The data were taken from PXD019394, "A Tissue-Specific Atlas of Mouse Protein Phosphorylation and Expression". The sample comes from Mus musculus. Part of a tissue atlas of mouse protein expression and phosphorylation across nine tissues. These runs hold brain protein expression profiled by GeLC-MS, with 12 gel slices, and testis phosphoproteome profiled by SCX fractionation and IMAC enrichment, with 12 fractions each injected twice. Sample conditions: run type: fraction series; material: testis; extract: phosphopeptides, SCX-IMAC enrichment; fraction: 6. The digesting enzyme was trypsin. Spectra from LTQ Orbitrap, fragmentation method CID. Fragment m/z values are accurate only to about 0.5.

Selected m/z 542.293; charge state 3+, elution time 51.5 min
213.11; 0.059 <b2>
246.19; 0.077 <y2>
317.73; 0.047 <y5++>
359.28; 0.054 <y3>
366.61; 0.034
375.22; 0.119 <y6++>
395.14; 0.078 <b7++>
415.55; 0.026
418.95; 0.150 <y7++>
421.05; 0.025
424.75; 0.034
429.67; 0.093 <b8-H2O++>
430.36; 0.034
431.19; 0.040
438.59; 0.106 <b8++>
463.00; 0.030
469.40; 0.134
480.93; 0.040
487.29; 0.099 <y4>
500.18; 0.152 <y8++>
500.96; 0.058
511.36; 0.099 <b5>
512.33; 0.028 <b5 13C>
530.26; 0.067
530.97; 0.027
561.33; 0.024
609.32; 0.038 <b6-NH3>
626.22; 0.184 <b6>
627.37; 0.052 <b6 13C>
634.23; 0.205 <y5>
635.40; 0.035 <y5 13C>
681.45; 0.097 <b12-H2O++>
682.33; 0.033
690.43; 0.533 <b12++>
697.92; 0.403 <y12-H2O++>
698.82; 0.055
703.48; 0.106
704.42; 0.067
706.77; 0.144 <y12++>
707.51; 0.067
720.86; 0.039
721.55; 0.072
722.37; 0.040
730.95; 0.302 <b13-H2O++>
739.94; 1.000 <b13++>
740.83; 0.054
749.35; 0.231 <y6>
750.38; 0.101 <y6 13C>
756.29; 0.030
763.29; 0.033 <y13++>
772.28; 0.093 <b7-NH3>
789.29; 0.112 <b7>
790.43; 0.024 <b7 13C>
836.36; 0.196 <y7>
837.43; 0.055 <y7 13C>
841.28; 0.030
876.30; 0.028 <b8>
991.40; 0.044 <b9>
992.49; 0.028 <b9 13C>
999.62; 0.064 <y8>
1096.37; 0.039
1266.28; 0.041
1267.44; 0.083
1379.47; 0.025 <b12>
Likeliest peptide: VIANLDYSDFQIVK
Conf.: 0.99
Mods: none | Calculated mass: 1623.8508 Da | Cleavages seen: 11 of 13 | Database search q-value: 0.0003 | Source protein: Acylphosphatase-1 (Acyp1, P56376) | Residues whose order the peaks leave open: A3-L5